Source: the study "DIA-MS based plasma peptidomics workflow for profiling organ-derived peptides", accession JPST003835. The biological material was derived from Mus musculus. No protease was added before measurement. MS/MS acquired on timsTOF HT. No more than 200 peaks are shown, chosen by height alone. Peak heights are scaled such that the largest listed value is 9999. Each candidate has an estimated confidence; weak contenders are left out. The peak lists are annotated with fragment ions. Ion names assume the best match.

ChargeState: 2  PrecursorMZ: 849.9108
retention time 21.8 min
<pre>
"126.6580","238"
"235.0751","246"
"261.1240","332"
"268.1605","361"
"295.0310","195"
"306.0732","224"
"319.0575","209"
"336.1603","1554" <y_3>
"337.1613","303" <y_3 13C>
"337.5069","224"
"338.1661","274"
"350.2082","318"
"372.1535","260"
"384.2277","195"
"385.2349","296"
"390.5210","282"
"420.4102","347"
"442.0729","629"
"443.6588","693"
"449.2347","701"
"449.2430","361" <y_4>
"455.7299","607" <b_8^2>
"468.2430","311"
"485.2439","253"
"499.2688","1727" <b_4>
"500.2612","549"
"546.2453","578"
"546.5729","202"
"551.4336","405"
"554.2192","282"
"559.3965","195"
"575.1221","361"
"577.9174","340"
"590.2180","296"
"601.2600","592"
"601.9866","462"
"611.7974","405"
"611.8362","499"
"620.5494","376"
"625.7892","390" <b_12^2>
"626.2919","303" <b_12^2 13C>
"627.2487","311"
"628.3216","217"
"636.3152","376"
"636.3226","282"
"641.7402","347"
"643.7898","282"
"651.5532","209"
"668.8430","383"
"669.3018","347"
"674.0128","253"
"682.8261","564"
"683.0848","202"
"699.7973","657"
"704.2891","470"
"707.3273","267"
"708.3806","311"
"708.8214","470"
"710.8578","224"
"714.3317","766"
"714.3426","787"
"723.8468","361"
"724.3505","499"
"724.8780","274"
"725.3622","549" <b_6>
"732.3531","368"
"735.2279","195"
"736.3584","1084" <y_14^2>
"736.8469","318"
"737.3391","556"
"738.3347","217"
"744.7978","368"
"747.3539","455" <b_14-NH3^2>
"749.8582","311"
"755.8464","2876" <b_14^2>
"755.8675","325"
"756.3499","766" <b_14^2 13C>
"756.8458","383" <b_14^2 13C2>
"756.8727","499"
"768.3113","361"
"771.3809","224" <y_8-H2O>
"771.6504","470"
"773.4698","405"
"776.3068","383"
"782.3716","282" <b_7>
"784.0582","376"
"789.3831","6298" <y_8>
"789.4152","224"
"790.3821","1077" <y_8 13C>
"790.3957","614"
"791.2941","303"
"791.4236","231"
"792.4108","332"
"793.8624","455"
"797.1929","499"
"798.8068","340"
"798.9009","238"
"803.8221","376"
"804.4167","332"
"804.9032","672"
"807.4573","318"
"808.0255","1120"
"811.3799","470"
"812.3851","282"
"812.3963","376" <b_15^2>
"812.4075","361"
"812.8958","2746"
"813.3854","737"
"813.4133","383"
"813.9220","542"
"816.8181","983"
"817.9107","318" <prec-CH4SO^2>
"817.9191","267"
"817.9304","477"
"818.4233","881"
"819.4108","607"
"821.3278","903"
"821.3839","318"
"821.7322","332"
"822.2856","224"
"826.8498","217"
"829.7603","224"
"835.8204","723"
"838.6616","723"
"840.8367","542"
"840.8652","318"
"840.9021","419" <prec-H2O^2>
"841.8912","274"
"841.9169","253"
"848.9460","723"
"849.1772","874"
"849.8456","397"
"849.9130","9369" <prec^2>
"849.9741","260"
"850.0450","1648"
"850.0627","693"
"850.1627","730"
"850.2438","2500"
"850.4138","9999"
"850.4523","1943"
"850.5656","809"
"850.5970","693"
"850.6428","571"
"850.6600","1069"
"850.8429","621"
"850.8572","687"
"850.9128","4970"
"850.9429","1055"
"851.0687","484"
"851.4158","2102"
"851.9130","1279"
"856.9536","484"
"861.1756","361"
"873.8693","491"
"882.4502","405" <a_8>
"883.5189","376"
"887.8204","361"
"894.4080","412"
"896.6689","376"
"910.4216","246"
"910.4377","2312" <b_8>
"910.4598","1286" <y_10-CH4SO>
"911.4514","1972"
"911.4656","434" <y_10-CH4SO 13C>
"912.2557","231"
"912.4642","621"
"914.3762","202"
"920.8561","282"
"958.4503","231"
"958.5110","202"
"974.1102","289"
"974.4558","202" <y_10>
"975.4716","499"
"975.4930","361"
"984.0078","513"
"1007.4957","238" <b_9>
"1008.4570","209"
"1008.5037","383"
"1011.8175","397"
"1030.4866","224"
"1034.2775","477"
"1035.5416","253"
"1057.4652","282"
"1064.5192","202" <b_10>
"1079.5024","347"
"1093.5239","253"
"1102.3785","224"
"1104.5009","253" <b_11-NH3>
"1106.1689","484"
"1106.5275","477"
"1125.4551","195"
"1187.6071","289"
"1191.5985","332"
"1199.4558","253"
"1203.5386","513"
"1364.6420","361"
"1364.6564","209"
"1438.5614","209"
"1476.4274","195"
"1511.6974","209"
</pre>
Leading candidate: LNRDPEGQPGGELM[+15.9949]LG - 0.99
Chemical formula: C70H115N21O26S
Monoisotopic mass: 1697.8043 Da
Error: +1.6 ppm
Bonds covered: 11 of 15
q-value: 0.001
Precursor neutral mass: 1697.807 Da
Residues whose order the peaks leave open: L1-N2, R3-D4, P5-E6, G11-E12